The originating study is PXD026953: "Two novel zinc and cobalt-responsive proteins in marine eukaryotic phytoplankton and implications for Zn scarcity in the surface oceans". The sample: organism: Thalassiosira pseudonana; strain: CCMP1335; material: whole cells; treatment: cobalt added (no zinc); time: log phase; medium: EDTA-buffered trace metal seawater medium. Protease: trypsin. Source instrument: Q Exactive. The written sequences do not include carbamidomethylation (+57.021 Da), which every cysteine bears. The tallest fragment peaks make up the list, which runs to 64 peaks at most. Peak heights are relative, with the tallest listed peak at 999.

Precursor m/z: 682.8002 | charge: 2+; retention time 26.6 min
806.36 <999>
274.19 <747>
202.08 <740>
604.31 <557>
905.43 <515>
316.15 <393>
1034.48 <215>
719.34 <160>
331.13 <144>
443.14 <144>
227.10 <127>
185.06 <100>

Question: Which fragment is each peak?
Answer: b2-NH3 (185.06), b2 (202.08), y2 (274.19), internal-EVS (316.15), b3 (331.13), b4-NH3 (443.14), y6 (604.31), y7 (719.34), y8 (806.36), y9 (905.43), y10 (1034.48)

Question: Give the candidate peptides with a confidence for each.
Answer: SNEEVSDGSADVR - 0.99

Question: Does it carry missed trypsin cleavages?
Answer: The peptide contains none.

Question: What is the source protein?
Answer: Chlorophyll synthase (THAPSDRAFT_4748, B8C067, Thalassiosira pseudonana), residues 62 to 74.

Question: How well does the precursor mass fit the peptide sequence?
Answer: The expected m/z is 682.7999, making the error +0.5 ppm.

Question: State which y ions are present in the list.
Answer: y2, y6, y7, y8, y9 and y10.